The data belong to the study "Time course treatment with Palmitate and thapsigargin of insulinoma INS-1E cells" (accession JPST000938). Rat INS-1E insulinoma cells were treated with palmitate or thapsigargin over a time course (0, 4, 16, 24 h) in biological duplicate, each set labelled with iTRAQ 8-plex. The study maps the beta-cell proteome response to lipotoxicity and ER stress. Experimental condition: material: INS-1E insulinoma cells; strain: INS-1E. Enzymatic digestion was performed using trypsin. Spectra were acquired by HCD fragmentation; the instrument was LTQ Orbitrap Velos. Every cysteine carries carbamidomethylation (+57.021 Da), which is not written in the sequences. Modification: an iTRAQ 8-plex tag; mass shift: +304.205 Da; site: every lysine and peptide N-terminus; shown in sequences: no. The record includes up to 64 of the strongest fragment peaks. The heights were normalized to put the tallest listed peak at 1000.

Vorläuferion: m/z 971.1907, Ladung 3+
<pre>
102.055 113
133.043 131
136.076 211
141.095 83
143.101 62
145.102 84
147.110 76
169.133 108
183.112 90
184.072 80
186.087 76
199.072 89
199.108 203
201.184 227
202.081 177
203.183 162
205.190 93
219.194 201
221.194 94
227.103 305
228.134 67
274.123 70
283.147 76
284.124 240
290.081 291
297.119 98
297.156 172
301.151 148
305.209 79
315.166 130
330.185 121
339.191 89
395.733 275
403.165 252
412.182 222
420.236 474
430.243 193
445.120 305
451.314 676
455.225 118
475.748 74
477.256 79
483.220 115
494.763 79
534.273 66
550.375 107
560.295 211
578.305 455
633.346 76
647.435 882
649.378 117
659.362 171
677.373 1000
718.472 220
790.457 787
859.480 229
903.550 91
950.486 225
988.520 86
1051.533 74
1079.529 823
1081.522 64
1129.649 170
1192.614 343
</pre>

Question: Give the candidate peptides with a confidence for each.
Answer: {"DGTVLCELINSLYPEGQAPVK": 0.99}

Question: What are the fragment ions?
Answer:
102.06	E immonium
133.04	C(cam) immonium
136.08	Y immonium
184.07	internal NS-H2O
186.09	internal GQ
199.11	internal PE-CO
202.08	internal NS
227.10	internal PE
228.13	internal IN
274.12	internal LC
284.12	internal PEG
290.08	internal CE
297.16	internal QAP
305.21	tag ion
315.17	internal INS
403.17	internal LCE
412.18	internal PEGQ
420.24	b1
451.31	y1
477.26	b2
483.22	internal PEGQA
560.30	b3-H2O
578.31	b3
647.44	y3
649.38	a4
659.36	b4-H2O
677.37	b4
718.47	y4
790.46	b5
903.55	y6
950.49	b6
1051.53	a7
1079.53	b7
1129.65	y8
1192.61	b8

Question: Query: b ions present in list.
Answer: b1, b2, b3, b4, b5, b6, b7 and b8.

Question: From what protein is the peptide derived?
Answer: Transgelin-2 (Tagln2, Q5XFX0, Rattus norvegicus), residues 58 to 78.